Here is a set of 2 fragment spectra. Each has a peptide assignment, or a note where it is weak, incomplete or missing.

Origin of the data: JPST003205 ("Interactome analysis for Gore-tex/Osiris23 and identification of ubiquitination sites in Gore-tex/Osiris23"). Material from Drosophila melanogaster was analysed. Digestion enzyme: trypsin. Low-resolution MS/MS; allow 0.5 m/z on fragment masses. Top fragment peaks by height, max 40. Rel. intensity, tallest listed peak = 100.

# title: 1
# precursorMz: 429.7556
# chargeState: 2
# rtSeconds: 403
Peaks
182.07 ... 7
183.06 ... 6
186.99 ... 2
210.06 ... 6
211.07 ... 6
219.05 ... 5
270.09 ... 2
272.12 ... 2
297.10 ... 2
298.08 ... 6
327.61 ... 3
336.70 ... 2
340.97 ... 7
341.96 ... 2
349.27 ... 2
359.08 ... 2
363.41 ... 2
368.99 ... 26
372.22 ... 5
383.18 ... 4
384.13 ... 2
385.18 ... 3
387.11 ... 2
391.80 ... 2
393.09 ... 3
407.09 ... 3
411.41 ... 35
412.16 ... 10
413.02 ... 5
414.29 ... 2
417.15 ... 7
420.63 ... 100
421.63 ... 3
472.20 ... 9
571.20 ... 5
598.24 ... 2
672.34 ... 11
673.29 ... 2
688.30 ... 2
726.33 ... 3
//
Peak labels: none
Proposed peptide: no peptide assigned

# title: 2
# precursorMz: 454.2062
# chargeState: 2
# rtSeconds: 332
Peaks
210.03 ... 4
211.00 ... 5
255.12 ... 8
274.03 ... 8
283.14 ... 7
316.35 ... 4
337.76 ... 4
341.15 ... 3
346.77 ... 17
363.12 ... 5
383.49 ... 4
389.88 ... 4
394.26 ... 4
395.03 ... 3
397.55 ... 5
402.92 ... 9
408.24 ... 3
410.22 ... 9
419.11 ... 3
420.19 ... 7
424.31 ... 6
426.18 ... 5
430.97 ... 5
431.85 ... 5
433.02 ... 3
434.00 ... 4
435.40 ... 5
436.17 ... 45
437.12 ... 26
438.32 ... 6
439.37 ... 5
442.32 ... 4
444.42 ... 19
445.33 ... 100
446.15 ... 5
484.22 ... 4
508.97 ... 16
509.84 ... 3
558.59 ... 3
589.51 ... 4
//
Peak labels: none
Proposed peptide: not identified